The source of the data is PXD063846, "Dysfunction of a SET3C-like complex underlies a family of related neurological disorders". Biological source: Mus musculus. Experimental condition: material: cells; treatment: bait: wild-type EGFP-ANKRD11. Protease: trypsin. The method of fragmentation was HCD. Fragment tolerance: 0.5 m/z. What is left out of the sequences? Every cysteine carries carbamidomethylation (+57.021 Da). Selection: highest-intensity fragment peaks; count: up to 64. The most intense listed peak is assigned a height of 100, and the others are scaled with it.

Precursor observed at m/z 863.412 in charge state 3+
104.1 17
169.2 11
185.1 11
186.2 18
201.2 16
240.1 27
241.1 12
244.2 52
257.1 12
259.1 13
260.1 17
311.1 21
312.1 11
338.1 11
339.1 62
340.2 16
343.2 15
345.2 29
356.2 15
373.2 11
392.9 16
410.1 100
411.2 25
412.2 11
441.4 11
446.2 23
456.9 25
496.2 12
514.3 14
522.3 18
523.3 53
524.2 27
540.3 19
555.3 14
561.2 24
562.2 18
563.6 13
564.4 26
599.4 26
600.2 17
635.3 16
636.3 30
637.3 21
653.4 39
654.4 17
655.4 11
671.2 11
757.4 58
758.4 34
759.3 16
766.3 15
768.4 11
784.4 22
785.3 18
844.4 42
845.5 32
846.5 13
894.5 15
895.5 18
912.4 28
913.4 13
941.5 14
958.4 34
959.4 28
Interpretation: [-17.0265]-QQVALLM[+15.9949]QMTAEESANSPVDTTPK (prob. 0.50); else [-17.0265]-QQVALLMQM[+15.9949]TAEESANSPVDTTPK (prob. 0.50)
Protein: Ankyrin repeat domain-containing protein 11 (Ankrd11, E9Q4F7)
Precursor neutral mass: 2587.214 Da
Marked peaks under the best match:
b4 410.1
b3 339.1
y7 757.4
b5 523.3
y2 244.2
y8 844.4
y7 13C 758.4
y9 958.4
b6 636.3
y3 345.2
b2 240.1
b4 13C 411.2
y5 561.2
y4 446.2
a3 311.1
Imm-M 104.1
y9-NH3 941.5